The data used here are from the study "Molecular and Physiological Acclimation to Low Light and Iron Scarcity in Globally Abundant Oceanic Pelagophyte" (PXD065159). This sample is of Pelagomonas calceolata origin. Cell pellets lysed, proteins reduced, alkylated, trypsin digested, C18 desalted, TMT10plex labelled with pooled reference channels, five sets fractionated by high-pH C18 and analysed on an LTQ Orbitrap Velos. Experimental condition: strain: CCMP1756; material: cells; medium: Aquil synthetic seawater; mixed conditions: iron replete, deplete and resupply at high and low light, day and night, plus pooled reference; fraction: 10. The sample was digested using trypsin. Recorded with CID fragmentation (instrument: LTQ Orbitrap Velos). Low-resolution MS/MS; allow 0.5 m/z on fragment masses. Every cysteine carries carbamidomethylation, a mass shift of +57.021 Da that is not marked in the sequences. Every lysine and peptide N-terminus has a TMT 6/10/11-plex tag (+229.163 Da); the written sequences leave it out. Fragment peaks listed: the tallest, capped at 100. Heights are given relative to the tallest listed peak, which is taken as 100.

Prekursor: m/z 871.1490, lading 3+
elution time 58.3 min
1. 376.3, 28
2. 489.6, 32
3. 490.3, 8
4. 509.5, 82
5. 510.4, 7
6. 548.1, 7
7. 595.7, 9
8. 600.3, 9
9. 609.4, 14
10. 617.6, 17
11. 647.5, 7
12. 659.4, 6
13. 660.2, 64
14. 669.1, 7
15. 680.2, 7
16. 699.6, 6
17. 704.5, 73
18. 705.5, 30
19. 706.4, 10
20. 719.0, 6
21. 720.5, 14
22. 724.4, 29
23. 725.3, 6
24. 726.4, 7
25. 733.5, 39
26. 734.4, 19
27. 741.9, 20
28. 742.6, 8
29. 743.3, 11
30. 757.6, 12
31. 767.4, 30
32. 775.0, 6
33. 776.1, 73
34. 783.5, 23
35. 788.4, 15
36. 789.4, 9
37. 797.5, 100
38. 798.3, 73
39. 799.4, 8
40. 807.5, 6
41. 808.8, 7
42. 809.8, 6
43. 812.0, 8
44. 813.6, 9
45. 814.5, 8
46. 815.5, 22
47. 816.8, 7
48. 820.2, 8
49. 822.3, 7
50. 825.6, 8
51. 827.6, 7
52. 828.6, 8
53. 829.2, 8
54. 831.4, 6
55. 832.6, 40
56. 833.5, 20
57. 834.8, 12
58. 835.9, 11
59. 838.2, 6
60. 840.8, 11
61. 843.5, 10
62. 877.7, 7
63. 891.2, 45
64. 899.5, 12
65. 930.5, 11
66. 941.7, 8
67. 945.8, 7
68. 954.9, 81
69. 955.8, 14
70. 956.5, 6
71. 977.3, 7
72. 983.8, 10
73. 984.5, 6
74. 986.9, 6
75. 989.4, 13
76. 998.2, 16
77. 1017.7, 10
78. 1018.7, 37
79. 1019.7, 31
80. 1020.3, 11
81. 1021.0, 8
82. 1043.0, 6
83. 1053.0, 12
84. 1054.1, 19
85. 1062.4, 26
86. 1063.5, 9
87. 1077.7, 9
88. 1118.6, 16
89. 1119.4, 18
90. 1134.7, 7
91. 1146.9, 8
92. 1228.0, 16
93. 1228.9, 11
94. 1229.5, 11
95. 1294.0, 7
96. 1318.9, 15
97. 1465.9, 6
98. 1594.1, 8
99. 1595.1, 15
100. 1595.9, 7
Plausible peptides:
1. EKVSDATEFQWQSQLK: 99%
Modified residues: only the fixed ones; Explained intensity: 46%; Bond coverage: 10 of 15; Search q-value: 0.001; From protein: Uncharacterized protein (PECAL_3P12240, A0A8J2X268); Location: 1346-1361; Order not shown by the fragments: E1-D5, A6-T7
Assigned peaks: 376.3 is y1 | 489.6 is y2 | 617.6 is y3 | 704.5 is y4 | 832.6 is y5 | 1018.7 is y6 | 1146.9 is y7 | 1294.0 is y8 | 647.5 is y8++ | 1595.1 is y11 | 1017.7 is b5 | 509.5 is b5++ | 595.7 is b7++ | 1318.9 is b8 | 660.2 is b8++ | 1465.9 is b9 | 733.5 is b9++ | 1594.1 is b10 | 797.5 is b10++ | 954.9 is b12++ | 998.2 is b13++ | 1062.4 is b14++ | 699.6 is b2-NH3 | 815.5 is b3 or y5-NH3 | 705.5 is y4 isotope | 833.5 is y5 isotope | 1595.9 is y11 isotope